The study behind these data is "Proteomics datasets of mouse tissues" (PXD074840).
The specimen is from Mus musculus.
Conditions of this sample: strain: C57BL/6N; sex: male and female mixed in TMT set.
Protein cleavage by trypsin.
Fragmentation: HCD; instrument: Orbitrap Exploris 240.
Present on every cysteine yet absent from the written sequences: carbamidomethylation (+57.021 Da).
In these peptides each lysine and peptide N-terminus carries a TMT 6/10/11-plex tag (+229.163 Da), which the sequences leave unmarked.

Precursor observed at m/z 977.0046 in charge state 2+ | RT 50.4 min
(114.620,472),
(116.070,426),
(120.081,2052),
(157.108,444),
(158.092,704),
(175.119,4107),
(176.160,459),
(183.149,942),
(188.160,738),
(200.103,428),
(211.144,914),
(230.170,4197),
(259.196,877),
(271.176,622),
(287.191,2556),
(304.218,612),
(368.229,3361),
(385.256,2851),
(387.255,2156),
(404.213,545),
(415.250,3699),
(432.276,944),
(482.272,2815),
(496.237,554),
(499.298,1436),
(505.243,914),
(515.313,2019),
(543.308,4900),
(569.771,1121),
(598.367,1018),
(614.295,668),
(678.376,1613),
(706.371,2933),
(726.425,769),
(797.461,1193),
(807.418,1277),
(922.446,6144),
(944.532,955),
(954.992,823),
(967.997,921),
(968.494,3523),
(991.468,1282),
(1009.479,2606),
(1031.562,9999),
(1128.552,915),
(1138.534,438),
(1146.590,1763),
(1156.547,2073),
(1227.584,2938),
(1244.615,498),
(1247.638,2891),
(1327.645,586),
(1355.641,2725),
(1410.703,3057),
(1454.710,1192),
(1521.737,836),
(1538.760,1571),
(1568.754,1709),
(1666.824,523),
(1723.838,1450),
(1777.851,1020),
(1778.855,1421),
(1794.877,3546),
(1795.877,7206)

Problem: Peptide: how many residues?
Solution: 15 amino acid residues.

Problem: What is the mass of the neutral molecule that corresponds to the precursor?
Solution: By the relation M = (m/z − 1.00728) × 2, M is 1951.995 Da.

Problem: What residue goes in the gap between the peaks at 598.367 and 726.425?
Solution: The separation is 128.058, consistent with glutamine (Q) at residue mass 128.059.

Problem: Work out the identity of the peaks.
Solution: 175.12 = y1, 385.26 = y3, 499.30 = y4, 598.37 = y5, 726.43 = y6, 797.46 = y7, 944.53 = y8, 1031.56 = y9, 1146.59 = y10, 1247.64 = y11, 1410.70 = y12, 1538.76 = y13, 1666.82 = y14, 287.19 = b1, 415.25 = b2, 543.31 = b3, 706.37 = b4, 807.42 = b5, 922.45 = b6, 1009.48 = b7, 1156.55 = b8, 1227.58 = b9, 1355.64 = b10, 1454.71 = b11, 1568.75 = b12, 157.11 = y1-H2O, 158.09 = y1-NH3, 271.18 = y2-NH3, 368.23 = y3-NH3, 482.27 = y4-NH3, 1521.74 = y13-NH3, 991.47 = b7-H2O, 1138.53 = b8-H2O, 259.20 = a1, 387.26 = a2, 515.31 = a3, 678.38 = a4, 1128.55 = a8, 1327.65 = a10, 968.00 = prec-H2O²⁺, 968.49 = prec-NH3²⁺, 183.15 = internal PL-CO, 200.10 = internal AQ, 211.14 = internal PL, 120.08 = imm(F), 230.17 = tag ion

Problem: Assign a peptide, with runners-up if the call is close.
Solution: {"GQQYTDSFAQVNPLR": "very high"}

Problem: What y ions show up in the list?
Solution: y1, y3, y4, y5, y6, y7, y8, y9, y10, y11, y12, y13 and y14.

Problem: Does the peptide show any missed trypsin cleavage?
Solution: Missed cleavages: none.

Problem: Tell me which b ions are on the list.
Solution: b1, b2, b3, b4, b5, b6, b7, b8, b9, b10, b11 and b12.